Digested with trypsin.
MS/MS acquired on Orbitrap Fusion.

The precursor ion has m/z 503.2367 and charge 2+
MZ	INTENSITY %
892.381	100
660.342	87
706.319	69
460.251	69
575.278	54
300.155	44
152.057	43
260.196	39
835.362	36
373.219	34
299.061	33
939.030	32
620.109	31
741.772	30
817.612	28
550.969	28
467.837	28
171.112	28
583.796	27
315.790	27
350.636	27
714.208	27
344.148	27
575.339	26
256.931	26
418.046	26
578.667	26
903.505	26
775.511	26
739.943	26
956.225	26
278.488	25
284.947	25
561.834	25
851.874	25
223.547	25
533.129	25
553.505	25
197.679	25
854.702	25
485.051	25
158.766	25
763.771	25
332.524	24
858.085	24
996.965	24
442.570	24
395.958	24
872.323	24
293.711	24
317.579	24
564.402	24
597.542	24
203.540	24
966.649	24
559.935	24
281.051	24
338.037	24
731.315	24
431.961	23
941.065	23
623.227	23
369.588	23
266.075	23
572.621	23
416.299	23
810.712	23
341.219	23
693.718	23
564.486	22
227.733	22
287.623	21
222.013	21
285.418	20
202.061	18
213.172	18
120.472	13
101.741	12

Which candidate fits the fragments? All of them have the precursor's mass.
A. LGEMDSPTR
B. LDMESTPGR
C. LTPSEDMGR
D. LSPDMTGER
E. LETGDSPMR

Option A: LGEMDSPTR. Matched b and y ions by option: 8 for A, 1 for B, 1 for C, 1 for D and 1 for E.

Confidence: 99%
Peak identities: [(892.381, "y8"), (706.319, "y6"), (460.251, "y4"), (575.278, "y5"), (300.155, "b3"), (835.362, "y7"), (373.219, "y3"), (171.112, "b2")]